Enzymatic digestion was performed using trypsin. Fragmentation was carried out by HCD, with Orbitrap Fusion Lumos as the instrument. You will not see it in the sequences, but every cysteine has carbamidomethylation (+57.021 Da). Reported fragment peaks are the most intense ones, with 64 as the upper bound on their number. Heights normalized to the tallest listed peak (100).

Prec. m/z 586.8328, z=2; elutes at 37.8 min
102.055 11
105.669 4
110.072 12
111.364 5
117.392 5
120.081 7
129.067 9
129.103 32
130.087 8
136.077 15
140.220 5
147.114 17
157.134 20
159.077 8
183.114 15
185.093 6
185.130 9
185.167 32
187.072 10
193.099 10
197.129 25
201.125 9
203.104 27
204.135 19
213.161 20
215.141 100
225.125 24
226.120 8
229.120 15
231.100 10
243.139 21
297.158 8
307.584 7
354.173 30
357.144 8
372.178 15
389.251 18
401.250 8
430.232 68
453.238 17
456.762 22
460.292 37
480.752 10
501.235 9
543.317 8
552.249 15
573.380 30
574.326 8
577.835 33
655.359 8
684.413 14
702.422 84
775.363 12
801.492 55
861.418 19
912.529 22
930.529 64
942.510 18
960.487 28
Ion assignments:
y1 +K 147.114
y3 +NK 389.251
y4 +A 460.292
y5 +I 573.380
y6 +E 702.422
y7 +V 801.492
y7²⁺ 401.250
y8 +E 930.529
b2 +EI 243.139
b3 +E 372.178
y1-H2O 129.103
y1-NH3 130.087
y6-H2O 684.413
y8-H2O 912.529
y8-H2O²⁺ 456.762
b2-H2O 225.125
b3-H2O 354.173
b4-H2O 453.238
a1 102.055
a2 215.141
precursor-H2O²⁺ 577.835
internal IA-CO 157.134
internal IA 185.130
internal EV-CO 201.125
internal EV 229.120
Rank 1: EIEVEIANKK
Confidence: secure, 99%
Modified residues: none | Precursor mass error: +5.3 ppm | Matched intensity: 60% | Bond coverage: 7 of 9 | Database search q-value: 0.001 | Measured neutral mass: 1171.651 Da | Stretches of unproven order: E1-I2, N8-K9